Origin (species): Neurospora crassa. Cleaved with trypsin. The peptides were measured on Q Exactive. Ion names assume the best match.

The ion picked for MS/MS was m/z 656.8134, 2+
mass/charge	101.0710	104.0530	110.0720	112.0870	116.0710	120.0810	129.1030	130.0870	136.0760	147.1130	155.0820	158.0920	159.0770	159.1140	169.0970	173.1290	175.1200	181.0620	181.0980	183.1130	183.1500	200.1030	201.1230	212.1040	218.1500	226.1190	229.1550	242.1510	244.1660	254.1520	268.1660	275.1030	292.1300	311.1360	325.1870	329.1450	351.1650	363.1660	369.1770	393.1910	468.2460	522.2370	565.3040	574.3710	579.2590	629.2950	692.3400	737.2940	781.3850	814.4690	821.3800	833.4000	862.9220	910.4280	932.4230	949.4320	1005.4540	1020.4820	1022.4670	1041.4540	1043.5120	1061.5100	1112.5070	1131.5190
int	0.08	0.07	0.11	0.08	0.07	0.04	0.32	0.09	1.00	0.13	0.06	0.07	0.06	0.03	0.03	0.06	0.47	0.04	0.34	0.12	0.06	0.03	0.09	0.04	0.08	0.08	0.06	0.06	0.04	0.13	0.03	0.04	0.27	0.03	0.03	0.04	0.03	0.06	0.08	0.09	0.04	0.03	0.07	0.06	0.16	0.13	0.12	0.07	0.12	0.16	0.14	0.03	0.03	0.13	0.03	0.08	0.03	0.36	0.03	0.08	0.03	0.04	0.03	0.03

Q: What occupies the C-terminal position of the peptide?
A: Residue: arginine (R).

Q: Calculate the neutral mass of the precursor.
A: 1311.612 Da [(m/z − 1.00728) × 2].

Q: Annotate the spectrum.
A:
175.1200,y1 +R
565.3040,y4 +FKD
781.3850,y6 +SE
910.4280,y7 +E
1041.4540,y8 +M
1112.5070,y9 +A
201.1230,b2 +LS
158.0920,y1-NH3
183.1130,b2-H2O
254.1520,b3-H2O
1005.4540,b9-H2O
173.1290,a2
244.1660,a3
104.0530,imm M
112.0870,imm R-NH3
120.0810,imm F

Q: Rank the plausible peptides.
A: LSAMESEFKDR (secure)

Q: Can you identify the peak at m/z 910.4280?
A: The identity of the m/z 910.4280 peak is y7: the last 7 residues (ESEFKDR), charge 1+.

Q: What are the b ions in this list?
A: b2.

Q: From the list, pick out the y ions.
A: y1, y4, y6, y7, y8 and y9.

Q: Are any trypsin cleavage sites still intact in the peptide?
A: 1: after K9.